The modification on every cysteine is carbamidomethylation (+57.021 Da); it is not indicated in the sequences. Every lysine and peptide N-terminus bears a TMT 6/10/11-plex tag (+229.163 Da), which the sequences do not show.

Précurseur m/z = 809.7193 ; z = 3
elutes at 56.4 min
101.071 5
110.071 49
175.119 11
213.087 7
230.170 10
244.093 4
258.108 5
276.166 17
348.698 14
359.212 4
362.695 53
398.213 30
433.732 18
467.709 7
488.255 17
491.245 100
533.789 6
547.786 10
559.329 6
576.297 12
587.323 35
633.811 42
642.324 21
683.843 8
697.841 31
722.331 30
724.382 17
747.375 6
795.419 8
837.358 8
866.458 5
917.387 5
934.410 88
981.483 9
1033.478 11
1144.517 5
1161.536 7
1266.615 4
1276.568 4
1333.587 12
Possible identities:
1. EEVHAADLGDQVPDTESETR | 0.99
Mods: only the fixed ones | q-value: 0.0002 | Protein's organism: Canis lupus
Labelled peaks:
  101.071 Imm-Q
  110.071 Imm-H
  175.119 y1
  213.087 internal PD
  230.170 intact tag
  244.093 internal DQ
  258.108 internal AAD
  276.166 y2
  359.212 b1
  362.695 b4²⁺
  398.213 b5²⁺
  433.732 b6²⁺
  467.709 y8²⁺
  488.255 b2
  491.245 b7²⁺
  547.786 b8²⁺
  559.329 a3
  576.297 b9²⁺
  587.323 b3
  633.811 b10²⁺
  697.841 b11²⁺
  722.331 y6
  724.382 b4
  747.375 b12²⁺
  795.419 b5
  837.358 y7
  866.458 b6
  917.387 y8-NH3
  934.410 y8
  981.483 b7
  1033.478 y9
  1144.517 y10-NH3
  1161.536 y10
  1266.615 b10
  1276.568 y11
  1333.587 y12

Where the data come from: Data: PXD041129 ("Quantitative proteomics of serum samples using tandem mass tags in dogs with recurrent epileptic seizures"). The biological material was derived from Canis lupus. Experimental condition: material: serum. Proteins were subjected to digestion with trypsin. Measured on Q Exactive.